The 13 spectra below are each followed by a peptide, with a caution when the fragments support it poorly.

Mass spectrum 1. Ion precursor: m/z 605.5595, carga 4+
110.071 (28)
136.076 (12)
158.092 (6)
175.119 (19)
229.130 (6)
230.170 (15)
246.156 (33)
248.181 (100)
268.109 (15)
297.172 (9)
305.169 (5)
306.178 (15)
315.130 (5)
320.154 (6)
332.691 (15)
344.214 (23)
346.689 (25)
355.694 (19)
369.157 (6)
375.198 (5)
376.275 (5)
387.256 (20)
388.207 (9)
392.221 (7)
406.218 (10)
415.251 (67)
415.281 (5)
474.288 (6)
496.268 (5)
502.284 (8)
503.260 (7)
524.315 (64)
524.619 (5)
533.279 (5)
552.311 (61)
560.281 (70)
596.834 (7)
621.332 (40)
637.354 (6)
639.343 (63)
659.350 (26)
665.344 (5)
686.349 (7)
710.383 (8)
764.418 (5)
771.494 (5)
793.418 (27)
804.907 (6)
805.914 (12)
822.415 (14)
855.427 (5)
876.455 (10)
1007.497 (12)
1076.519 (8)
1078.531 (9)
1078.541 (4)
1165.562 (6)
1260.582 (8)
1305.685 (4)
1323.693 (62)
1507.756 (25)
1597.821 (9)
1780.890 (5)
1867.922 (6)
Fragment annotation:
804.907,y_15++
855.427,y_16++ +T
1780.890,y_17 +A
1867.922,y_18 +S
344.214,b_1 +[+229.1629]-N
415.251,b_2 +A
552.311,b_3 +H
639.343,b_4 +S
710.383,b_5 +A
355.694,b_5++
406.218,b_6++ +T
621.332,b_4-H2O
346.689,b_5-H2O++
793.418,b_6-H2O
1078.531,b_19-H2O++
387.256,a_2
524.315,a_3
315.130,internal-GGAE
110.071,imm H
136.076,imm Y
230.170,intact tag
Peptide: [+229.1629]-NAHSATTWSGQYVGGAEARIN
How sure: 0.65
Close rivals: none of these 0.35
Precursor neutral mass: 2418.209 Da

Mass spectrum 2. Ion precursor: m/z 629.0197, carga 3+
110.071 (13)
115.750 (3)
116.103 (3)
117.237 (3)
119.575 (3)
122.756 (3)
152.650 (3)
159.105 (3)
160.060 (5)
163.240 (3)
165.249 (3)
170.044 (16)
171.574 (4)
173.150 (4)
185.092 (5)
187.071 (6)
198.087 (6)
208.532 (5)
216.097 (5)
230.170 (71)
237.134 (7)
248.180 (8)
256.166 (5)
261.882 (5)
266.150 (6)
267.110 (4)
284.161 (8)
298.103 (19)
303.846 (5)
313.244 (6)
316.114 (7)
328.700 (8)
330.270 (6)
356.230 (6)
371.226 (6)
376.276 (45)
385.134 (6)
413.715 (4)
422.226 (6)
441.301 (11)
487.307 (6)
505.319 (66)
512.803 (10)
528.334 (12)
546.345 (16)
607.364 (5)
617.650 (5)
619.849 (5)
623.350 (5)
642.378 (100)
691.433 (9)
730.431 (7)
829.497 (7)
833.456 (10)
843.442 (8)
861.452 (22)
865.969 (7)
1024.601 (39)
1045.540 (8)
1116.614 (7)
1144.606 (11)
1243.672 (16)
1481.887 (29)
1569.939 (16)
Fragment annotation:
376.276,y_1 +K[+229.1629]
505.319,y_2 +E
642.378,y_3 +H
371.226,y_4++ +V
1024.601,y_7 +PSV
512.803,y_7++
861.452,b_5
1045.540,b_7 +PS
1144.606,b_8 +V
1243.672,b_9 +V
487.307,y_2-H2O
843.442,b_5-H2O
422.226,b_5-H2O++
833.456,a_5
1116.614,a_8
623.350,precursor-NH3+++
185.092,internal-PS
198.087,internal-QS-H2O
216.097,internal-QS
237.134,internal-VH
266.150,internal-PSV-H2O
267.110,internal-HE
284.161,internal-PSV
110.071,imm H
230.170,intact tag
Peptide: [+229.1629]-SQSTK[+100.0160]PSVVHEK[+229.1629]
How sure: 0.85
Close rivals: none of these 0.15
Mods: a TMT 6/10/11-plex tag on the N-terminus, succinylation on K5 and a TMT 6/10/11-plex tag on K12; Error: +0.8 ppm; Taxon: Canis lupus; Precursor neutral mass: 1884.037 Da

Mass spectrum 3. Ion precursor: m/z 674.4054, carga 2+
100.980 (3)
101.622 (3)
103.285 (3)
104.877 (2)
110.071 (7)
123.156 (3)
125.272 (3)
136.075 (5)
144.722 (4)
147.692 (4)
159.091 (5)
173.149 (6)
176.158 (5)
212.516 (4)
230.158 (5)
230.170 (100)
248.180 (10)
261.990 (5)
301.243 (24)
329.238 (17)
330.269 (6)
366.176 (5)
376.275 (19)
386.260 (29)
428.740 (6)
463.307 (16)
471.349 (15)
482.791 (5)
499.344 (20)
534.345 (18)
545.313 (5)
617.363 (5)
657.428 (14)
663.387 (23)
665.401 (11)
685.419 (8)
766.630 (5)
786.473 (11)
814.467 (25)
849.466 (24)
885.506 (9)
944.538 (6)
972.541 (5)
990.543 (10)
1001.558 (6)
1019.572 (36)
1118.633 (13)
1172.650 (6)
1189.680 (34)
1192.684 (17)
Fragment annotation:
376.275,y_1 +K[+229.1629]
463.307,y_2 +S
534.345,y_3 +A
663.387,y_4 +E
849.466,y_5 +W
1019.572,y_7 +GL
329.238,b_1 +[+229.1629]-V
386.260,b_2 +G
499.344,b_3 +L
685.419,b_4 +W
814.467,b_5 +E
885.506,b_6 +A
972.541,b_7 +S
944.538,y_6-H2O
1001.558,y_7-H2O
301.243,a_1
471.349,a_3
657.428,a_4
786.473,a_5
665.401,precursor-H2O++
159.091,imm W
230.170,intact tag
Peptide: [+229.1629]-VGLWEASK[+229.1629]
How sure: 0.99
Close rivals: none
Mods: a TMT 6/10/11-plex tag on the N-terminus and a TMT 6/10/11-plex tag on K8; Error: -0.1 ppm; Precursor neutral mass: 1346.796 Da

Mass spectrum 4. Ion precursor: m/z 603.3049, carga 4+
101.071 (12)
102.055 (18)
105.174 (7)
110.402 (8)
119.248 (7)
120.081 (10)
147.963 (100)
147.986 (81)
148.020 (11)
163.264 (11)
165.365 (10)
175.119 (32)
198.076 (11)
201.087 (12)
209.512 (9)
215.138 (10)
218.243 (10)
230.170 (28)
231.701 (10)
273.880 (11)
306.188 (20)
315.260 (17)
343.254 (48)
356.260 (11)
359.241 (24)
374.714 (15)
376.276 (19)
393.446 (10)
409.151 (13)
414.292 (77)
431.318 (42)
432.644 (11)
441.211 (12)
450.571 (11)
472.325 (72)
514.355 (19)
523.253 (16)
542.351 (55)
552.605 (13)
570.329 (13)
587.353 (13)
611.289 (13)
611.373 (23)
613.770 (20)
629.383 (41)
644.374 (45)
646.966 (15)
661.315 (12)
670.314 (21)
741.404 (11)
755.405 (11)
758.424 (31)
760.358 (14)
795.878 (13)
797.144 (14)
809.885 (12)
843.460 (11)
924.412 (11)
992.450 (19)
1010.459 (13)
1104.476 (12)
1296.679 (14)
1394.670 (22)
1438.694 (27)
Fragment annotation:
175.119,y_1 +R
359.241,y_3 +AL
472.325,y_4 +L
587.353,y_5 +D
644.374,y_6 +G
1010.459,y_9 +E[+37.9469]AQ
613.770,y_11++ +TD
670.314,y_12++ +I
343.254,b_1 +[+229.1629]-I
414.292,b_2 +A
542.351,b_3 +Q
629.383,b_4 +S
758.424,b_5 +E
570.329,y_5-NH3
755.405,y_7-NH3
992.450,y_9-H2O
611.373,b_4-H2O
741.404,b_5-NH3
315.260,a_1
514.355,a_3
201.087,internal-EA
215.138,internal-IT
101.071,imm Q
102.055,imm E
230.170,intact tag
Peptide: [+229.1629]-IAQSEAELITDEAQGDLALR and a calcium ion in place of two protons (+37.947 Da), position not fixed by the fragments
How sure: 0.90
Close rivals: none
Taxon: Canis lupus; Precursor neutral mass: 2409.190 Da

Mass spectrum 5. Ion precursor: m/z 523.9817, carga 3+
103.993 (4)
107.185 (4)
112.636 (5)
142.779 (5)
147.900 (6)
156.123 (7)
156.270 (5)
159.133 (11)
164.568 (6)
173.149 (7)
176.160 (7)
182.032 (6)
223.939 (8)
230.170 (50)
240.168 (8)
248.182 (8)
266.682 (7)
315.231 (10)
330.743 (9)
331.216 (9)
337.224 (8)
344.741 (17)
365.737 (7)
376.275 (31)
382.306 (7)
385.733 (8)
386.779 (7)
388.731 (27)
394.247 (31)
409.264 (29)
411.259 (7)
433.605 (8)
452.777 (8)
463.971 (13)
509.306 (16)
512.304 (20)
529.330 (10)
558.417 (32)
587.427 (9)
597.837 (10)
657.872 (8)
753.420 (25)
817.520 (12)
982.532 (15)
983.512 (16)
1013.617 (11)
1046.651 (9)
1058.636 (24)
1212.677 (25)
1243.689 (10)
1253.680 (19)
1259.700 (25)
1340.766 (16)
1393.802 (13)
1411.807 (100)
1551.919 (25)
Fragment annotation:
376.275,y_1 +K[+229.1629]
529.330,y_2 +H[+15.9949]
753.420,y_4 +SH
983.512,y_6 +TE
587.427,b_1 +[+229.1629]-K[+229.1629]
344.741,b_2++ +T
817.520,b_3 +E
409.264,b_3++
452.777,b_4++ +S
597.837,b_6++ +HH[+15.9949]
512.304,y_2-NH3
230.170,intact tag
Peptide: [+229.1629]-K[+229.1629]TESHH[+15.9949]K[+229.1629]
How sure: 0.75
Close rivals: none of these 0.25
Precursor neutral mass: 1568.923 Da

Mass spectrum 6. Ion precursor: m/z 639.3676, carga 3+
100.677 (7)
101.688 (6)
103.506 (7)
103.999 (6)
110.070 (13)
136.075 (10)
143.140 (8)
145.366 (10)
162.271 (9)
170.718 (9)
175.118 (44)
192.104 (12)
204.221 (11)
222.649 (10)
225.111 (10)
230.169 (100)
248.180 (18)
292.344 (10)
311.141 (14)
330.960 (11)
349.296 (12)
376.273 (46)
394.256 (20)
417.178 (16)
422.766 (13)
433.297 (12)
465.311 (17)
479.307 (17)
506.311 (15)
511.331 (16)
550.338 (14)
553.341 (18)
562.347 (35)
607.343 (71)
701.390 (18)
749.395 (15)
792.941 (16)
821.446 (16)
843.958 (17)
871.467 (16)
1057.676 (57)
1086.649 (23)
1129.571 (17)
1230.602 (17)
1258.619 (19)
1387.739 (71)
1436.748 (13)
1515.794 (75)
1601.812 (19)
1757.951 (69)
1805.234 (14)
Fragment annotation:
175.118,y_1 +R
701.390,y_6
1129.571,y_10
1258.619,y_11 +E
394.256,b_3++ +[+229.1629]-AK[+229.1629]E
422.766,b_4++ +G
479.307,b_5++ +L
1086.649,b_6 +E
1387.739,b_9 +EGD
1515.794,b_10 +Q
511.331,y_4-H2O
749.395,b_10-H2O++
230.169,intact tag
Peptide: [+229.1629]-AK[+229.1629]EGLEEGDQILR
How sure: 0.99
Close rivals: none
Mods: a TMT 6/10/11-plex tag on the N-terminus and a TMT 6/10/11-plex tag on K2; Error: +1.5 ppm; Taxon: Canis lupus; Precursor neutral mass: 1915.081 Da

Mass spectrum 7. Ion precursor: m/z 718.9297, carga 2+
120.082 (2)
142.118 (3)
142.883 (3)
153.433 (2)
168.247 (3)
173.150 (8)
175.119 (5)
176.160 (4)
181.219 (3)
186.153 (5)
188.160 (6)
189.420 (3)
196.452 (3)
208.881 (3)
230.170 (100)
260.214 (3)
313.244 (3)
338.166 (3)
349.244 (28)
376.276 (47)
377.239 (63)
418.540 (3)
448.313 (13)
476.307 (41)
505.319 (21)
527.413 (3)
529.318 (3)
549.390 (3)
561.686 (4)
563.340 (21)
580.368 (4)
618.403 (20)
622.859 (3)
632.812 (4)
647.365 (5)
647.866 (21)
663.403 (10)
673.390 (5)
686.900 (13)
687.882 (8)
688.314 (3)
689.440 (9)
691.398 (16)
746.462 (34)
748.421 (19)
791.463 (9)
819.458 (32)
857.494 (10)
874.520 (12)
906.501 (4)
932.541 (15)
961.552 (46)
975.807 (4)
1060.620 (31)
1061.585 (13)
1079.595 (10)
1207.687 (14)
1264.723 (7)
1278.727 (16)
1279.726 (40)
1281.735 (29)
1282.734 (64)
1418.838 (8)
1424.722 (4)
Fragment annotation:
376.276,y_1 +K[+229.1629]
505.319,y_2 +E
618.403,y_3 +L
689.440,y_4 +A
746.462,y_5 +G
874.520,y_6 +Q
961.552,y_7 +S
1060.620,y_8 +V
377.239,b_1 +[+229.1629]-F
476.307,b_2 +V
563.340,b_3 +S
691.398,b_4 +Q
748.421,b_5 +G
819.458,b_6 +A
932.541,b_7 +L
1061.585,b_8 +E
857.494,y_6-NH3
673.390,b_4-H2O
349.244,a_1
448.313,a_2
663.403,a_4
791.463,a_6
120.082,imm F
230.170,intact tag
Peptide: [+229.1629]-FVSQGALEK[+229.1629]
How sure: 0.99
Close rivals: none
Mods: a TMT 6/10/11-plex tag on the N-terminus and a TMT 6/10/11-plex tag on K9; Error: +0.5 ppm; Taxon: Canis lupus; Precursor neutral mass: 1435.845 Da

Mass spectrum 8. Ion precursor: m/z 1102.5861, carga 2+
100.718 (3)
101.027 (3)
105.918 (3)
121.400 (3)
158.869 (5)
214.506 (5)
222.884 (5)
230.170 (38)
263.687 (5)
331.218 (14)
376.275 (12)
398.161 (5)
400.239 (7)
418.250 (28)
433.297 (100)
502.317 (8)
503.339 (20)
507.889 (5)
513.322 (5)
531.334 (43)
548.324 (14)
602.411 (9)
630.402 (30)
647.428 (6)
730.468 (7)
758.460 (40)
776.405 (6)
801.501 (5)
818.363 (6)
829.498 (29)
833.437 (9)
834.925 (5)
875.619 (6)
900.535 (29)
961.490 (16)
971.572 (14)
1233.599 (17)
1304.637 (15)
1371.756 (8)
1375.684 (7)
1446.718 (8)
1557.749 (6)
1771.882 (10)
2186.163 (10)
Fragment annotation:
376.275,y_1 +K[+229.1629]
433.297,y_2 +G
548.324,y_3 +N[+0.9840]
776.405,y_6 +GGN
833.437,y_7 +G
961.490,y_9 +GA
1233.599,y_13
1304.637,y_14 +A
1375.684,y_15 +A
1446.718,y_16 +A
331.218,b_1 +[+229.1629]-T
418.250,b_2 +S
531.334,b_3 +I
630.402,b_4 +V
758.460,b_5 +Q
829.498,b_6 +A
900.535,b_7 +A
971.572,b_8 +A
1771.882,b_19
1557.749,y_17-NH3
400.239,b_2-H2O
513.322,b_3-H2O
503.339,a_3
602.411,a_4
730.468,a_5
801.501,a_6
230.170,intact tag
Peptide: [+229.1629]-TSIVQAAAGGGTGAGGGNN[+0.9840]GK[+229.1629]
How sure: 0.99
Close rivals: none
Mods: a TMT 6/10/11-plex tag on the N-terminus, deamidation on N19 and a TMT 6/10/11-plex tag on K21; Error: -1.0 ppm; Precursor neutral mass: 2203.158 Da

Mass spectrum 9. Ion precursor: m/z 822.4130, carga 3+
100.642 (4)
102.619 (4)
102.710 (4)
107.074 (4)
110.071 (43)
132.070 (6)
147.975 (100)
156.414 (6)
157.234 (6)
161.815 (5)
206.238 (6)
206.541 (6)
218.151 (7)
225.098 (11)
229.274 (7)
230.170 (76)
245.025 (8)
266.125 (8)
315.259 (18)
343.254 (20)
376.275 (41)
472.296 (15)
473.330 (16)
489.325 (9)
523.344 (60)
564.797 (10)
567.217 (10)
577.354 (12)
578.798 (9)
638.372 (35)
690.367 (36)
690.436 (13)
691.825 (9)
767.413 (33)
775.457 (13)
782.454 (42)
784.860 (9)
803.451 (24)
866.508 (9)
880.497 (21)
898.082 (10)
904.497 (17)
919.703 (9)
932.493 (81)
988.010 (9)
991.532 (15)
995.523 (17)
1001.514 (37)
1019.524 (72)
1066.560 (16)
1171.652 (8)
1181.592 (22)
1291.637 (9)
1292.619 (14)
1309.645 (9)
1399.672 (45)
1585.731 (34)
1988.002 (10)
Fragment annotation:
376.275,y_1 +K[+229.1629]
523.344,y_2 +F
638.372,y_3 +D
767.413,y_4 +E
880.497,y_5 +I
995.523,y_6 +D
1066.560,y_7 +A
1181.592,y_8 +D
1309.645,y_9 +Q
343.254,b_1 +[+229.1629]-I
472.296,b_2 +E
690.367,b_3 +W[+31.9898]
803.451,b_4 +L
932.493,b_5 +E
1019.524,b_6 +S
578.798,b_7++ +H
1399.672,b_9 +QD
1585.731,b_11 +AD
1291.637,y_9-H2O
1292.619,y_9-NH3
1001.514,b_6-H2O
691.825,b_9-NH3++
784.860,b_11-NH3++
315.259,a_1
775.457,a_4
904.497,a_5
991.532,a_6
225.098,internal-SH
266.125,internal-HQ
110.071,imm H
230.170,intact tag
Peptide: [+229.1629]-IEW[+31.9898]LESHQDADIEDFK[+229.1629]
How sure: 0.90
Close rivals: none
Mods: a TMT 6/10/11-plex tag on the N-terminus, dioxidation on W3 and a TMT 6/10/11-plex tag on K16; Error: +0.3 ppm; Taxon: Canis lupus; Precursor neutral mass: 2464.217 Da

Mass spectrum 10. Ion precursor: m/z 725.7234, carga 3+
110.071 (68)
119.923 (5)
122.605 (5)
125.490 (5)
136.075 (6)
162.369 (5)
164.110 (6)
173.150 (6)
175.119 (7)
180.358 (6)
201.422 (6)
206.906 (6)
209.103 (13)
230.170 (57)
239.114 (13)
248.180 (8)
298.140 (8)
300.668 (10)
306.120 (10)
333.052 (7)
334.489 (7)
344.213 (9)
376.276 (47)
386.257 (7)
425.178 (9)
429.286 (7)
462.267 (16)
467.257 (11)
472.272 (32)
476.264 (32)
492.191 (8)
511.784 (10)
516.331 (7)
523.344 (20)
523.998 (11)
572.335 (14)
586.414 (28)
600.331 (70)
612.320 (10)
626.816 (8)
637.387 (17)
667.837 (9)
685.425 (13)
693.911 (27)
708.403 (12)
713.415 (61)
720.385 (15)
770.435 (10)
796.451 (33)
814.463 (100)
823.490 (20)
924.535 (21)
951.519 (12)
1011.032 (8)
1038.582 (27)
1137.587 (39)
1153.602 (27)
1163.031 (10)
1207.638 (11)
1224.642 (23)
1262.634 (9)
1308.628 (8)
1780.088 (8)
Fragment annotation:
376.276,y_1 +K[+229.1629]
523.344,y_2 +F
637.387,y_3 +N
823.490,y_5 +VS
924.535,y_6 +T
1038.582,y_7 +N
1153.602,y_8 +N[+0.9840]
1224.642,y_9 +A
344.213,b_1 +[+229.1629]-N
472.272,b_2 +Q
600.331,b_3 +Q
713.415,b_4 +I
814.463,b_5 +T
951.519,b_6 +H
476.264,b_6++
511.784,b_7++ +A
1137.587,b_8 +N[+0.9840]
796.451,b_5-H2O
467.257,b_6-H2O++
667.837,b_10-H2O++
572.335,a_3
209.103,internal-HA
239.114,internal-TH
425.178,internal-THAN[+0.9840]
110.071,imm H
230.170,intact tag
Peptide: [+229.1629]-NQQITHAN[+0.9840]NTVSNFK[+229.1629]
How sure: 0.98
Close rivals: none
Mods: a TMT 6/10/11-plex tag on the N-terminus, deamidation on N8 and a TMT 6/10/11-plex tag on K15; Error: -0.1 ppm; Taxon: Canis lupus; Precursor neutral mass: 2174.148 Da

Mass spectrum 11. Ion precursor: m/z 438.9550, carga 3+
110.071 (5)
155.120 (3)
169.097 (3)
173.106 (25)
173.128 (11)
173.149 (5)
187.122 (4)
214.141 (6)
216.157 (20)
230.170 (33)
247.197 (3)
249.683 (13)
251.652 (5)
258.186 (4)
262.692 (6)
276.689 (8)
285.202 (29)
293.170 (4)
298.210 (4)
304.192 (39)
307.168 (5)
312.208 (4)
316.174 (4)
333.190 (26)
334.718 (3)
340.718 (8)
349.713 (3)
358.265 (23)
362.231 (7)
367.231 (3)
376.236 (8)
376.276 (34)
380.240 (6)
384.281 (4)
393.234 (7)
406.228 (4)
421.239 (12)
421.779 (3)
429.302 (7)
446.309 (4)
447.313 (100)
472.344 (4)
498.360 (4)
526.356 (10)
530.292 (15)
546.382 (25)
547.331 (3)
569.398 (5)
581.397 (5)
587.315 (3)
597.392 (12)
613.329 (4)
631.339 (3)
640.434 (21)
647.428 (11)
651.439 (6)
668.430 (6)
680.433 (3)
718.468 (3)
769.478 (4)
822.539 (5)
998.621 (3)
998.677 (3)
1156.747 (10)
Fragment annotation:
376.276,y_1 +K[+229.1629]
447.313,y_2 +A
546.382,y_3 +V
647.428,y_4 +T
718.468,y_5 +A
526.356,b_3 +K[+229.1629]PA
597.392,b_4 +A
668.430,b_5 +A
334.718,b_5++
769.478,b_6 +T
358.265,y_1-H2O
429.302,y_2-H2O
376.236,b_6-H2O++
498.360,a_3
569.398,a_4
640.434,a_5
230.170,intact tag
Peptide: K[+229.1629]PAAATVAK[+229.1629]
How sure: 0.70
Close rivals: [+229.1629]-KPAAATVAK[+229.1629] 0.25
The doubt is over which residue is modified.
Precursor neutral mass: 1313.843 Da

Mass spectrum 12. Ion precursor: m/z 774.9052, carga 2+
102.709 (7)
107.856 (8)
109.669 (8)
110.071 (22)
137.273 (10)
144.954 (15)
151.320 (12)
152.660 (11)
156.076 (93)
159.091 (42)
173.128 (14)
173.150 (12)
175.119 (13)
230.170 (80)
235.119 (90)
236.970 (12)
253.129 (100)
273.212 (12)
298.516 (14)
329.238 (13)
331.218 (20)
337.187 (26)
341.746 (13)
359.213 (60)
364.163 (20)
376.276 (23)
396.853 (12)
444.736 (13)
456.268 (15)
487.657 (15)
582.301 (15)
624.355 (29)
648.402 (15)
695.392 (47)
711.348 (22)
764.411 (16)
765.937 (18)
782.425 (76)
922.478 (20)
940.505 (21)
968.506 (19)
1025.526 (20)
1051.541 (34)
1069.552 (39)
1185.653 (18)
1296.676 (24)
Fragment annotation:
156.076,y_1 +H
253.129,y_2 +P
359.213,b_1 +[+229.1629]-E
456.268,b_2 +P
624.355,b_4 +PA
695.392,b_5 +A
782.425,b_6 +S
968.506,b_7 +W
1069.552,b_8 +T
1296.676,b_10 +VQ
235.119,y_2-H2O
364.163,y_3-NH3
764.411,b_6-H2O
1051.541,b_8-H2O
331.218,a_1
940.505,a_7
337.187,internal-PPAA
110.071,imm H
159.091,imm W
230.170,intact tag
Peptide: [+229.1629]-EPPAASWTVQPH
How sure: 0.99
Close rivals: none
Mods: a TMT 6/10/11-plex tag on the N-terminus; Error: +1.5 ppm; Taxon: Canis lupus; Precursor neutral mass: 1547.796 Da

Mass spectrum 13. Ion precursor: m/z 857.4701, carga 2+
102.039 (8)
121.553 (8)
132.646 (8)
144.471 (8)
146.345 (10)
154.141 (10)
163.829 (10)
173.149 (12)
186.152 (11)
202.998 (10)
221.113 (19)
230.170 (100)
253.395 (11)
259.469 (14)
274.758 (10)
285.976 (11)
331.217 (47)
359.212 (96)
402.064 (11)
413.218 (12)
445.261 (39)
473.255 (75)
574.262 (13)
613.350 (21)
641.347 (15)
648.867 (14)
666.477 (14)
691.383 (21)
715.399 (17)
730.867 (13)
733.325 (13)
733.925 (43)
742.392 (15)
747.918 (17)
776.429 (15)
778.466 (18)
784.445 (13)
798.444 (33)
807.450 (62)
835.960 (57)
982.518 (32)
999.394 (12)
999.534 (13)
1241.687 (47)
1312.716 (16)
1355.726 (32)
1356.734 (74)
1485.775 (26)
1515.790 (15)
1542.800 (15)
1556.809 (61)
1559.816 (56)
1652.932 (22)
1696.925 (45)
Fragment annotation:
221.113,y_2 +TT
715.399,y_8
1241.687,y_13
1355.726,y_14 +N
359.212,b_1 +[+229.1629]-E
473.255,b_2 +N
641.347,b_4 +PA
742.392,b_5 +T
999.534,b_7 +TR
982.518,b_7-NH3
331.217,a_1
445.261,a_2
613.350,a_4
230.170,intact tag
Peptide: [+229.1629]-ENPATTRPGVAGLTT
How sure: 0.80
Close rivals: none of these 0.20
Precursor neutral mass: 1712.926 Da

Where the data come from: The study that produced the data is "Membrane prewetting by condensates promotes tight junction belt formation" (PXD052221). The sample comes from Canis lupus familiaris. Cleavage enzyme: trypsin. Acquisition was done on Orbitrap Fusion Lumos.